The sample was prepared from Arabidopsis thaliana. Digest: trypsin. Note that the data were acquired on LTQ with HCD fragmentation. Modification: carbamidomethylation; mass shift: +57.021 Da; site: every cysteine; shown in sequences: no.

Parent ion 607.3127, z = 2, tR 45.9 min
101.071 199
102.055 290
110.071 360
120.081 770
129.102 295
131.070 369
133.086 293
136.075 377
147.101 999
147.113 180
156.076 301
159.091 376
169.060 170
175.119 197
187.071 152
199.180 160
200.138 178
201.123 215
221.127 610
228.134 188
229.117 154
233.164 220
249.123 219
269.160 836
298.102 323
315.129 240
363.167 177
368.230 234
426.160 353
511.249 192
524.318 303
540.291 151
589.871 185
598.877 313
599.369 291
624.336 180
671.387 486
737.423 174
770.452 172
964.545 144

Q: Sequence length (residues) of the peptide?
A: Length: 11 residues.

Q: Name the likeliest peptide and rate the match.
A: {"EGEQVFGVVHI": "secure, 99%"}

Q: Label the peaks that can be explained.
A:
  101.071 Q immonium
  102.055 a1
  110.071 H immonium
  120.081 F immonium
  169.060 b2-H2O
  187.071 b2
  269.160 y2
  298.102 b3-H2O
  315.129 internal GEQ
  368.230 y3
  426.160 b4-H2O
  524.318 y5
  671.387 y6
  770.452 y7

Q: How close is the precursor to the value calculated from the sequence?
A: theoretical_mz=607.3142; error=-2.5 ppm.

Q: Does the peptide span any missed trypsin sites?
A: None present.

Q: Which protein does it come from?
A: Small ribosomal subunit protein uS11z (RPS14A, Q9SIH0), residues 22 to 32 (not unique: other genes encoding it, 2).